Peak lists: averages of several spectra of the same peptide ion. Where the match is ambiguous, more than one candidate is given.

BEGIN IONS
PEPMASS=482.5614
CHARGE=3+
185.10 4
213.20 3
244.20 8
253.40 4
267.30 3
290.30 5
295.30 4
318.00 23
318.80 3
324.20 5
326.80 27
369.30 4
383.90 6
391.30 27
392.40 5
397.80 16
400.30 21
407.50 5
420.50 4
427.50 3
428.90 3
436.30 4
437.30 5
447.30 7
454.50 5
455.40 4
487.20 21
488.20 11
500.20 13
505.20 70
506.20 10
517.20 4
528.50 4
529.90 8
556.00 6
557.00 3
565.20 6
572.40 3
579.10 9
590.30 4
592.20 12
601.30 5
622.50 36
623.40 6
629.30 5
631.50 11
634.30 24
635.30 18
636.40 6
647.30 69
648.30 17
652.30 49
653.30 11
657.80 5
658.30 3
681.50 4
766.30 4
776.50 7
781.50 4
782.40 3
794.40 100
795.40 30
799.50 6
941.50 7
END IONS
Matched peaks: 505.20 y4, 652.30 y5 +F, 326.80 y5++, 799.50 y6 +F, 400.30 y6++, 631.50 y10++, 185.10 b2 +LA, 500.20 b5 +DAE, 647.30 b6 +F, 324.20 b6++, 794.40 b7 +F, 397.80 b7++, 941.50 b8 +F, 579.10 b10++ +NT, 487.20 y4-H2O, 634.30 y5-H2O, 622.50 y10-H2O++, 629.30 b6-H2O, 391.30 y3 or y6-H2O++, 506.20 y4 isotope, 648.30 b6 isotope, 653.30 y5 isotope, 795.40 b7 isotope
Leading candidate: LADAEFFFNTDR
Chance of being right: 0.99
Molecular formula: C66H92N16O21 | Intensity explained: 71% | Backbone bonds with an ion: 6 of 11 | Organism: Escherichia coli

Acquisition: Species of origin: Escherichia coli. Fragmentation by CID. MS2 resolution: low (0.5 m/z tolerance).